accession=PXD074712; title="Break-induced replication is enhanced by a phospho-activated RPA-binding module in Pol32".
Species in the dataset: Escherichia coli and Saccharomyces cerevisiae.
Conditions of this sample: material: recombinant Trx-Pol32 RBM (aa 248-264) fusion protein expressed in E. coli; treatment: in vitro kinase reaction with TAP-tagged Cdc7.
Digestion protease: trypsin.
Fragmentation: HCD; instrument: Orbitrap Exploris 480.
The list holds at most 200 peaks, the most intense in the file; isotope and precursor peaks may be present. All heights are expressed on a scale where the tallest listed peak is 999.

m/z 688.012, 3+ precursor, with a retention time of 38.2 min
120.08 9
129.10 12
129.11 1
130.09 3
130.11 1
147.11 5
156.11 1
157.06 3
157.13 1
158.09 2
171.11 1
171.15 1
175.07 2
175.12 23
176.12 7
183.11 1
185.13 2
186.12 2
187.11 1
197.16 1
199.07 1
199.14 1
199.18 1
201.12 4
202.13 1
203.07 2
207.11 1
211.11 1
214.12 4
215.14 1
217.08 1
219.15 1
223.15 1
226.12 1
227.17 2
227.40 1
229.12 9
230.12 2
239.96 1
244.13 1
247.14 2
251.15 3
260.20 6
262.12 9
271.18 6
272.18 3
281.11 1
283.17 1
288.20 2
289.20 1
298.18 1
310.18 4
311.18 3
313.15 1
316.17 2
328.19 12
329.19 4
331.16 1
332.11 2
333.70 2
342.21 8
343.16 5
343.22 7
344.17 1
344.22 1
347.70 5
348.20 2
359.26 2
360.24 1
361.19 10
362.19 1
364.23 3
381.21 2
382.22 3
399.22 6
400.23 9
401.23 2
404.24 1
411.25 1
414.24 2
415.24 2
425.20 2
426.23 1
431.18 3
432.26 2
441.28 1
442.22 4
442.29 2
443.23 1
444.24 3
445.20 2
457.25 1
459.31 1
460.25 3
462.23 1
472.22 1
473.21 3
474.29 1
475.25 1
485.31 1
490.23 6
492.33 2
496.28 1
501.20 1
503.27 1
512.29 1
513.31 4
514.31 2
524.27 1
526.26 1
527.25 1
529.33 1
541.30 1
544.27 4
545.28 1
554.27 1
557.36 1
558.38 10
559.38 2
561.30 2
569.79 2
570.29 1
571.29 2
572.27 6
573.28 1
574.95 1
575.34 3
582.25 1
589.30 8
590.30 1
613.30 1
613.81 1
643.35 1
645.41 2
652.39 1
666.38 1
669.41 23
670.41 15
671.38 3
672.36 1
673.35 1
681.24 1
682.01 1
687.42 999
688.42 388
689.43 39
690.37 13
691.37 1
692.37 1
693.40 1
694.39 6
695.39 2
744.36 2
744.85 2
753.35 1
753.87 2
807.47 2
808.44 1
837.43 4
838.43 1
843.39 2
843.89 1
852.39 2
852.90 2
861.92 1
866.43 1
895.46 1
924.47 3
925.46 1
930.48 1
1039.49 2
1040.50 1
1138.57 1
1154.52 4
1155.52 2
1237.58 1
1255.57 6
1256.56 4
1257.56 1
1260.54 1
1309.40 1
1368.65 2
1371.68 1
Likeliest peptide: SDKIIHLTDDSFDTDVLK (probable)
Mods: none
Monoisotopic mass: 2061.0266 Da
Share of listed intensity explained: 8%
Cleavages seen: 16 of 17
Peak assignments: {"120.08": "imm(F)", "129.10": "y1-H2O", "130.09": "y1-NH3", "130.11": "y1-H2O 13C", "147.11": "y1", "175.07": "a2", "203.07": "b2", "260.20": "y2", "313.15": "b3-H2O", "328.19": "int DVL", "329.19": "int DVL 13C", "331.16": "b3", "332.11": "int TDD", "347.70": "b6++", "348.20": "b6++ 13C", "359.26": "y3", "364.23": "int IIH", "404.24": "b7++", "426.23": "b4-H2O", "431.18": "int DTDV", "444.24": "b4", "474.29": "y4", "503.27": "b9-H2O++", "569.79": "b10++", "570.29": "b10++ 13C", "575.34": "y5", "613.30": "b11++", "672.36": "y6-H2O", "673.35": "y6-NH3", "682.01": "parent-H2O+++", "690.37": "y6", "691.37": "y6 13C", "692.37": "y6 13C2", "694.39": "b6", "744.36": "b13++", "744.85": "y13-NH3++", "753.35": "y13++", "807.47": "b7", "837.43": "y7", "843.39": "b15-H2O++", "843.89": "b15-H2O++ 13C", "852.39": "b15++", "852.90": "b15++ 13C", "866.43": "y15++", "924.47": "y8", "925.46": "y8 13C", "930.48": "y16++", "1039.49": "y9", "1040.50": "y9 13C", "1138.57": "b10", "1154.52": "y10", "1155.52": "y10 13C", "1255.57": "y11", "1368.65": "y12"}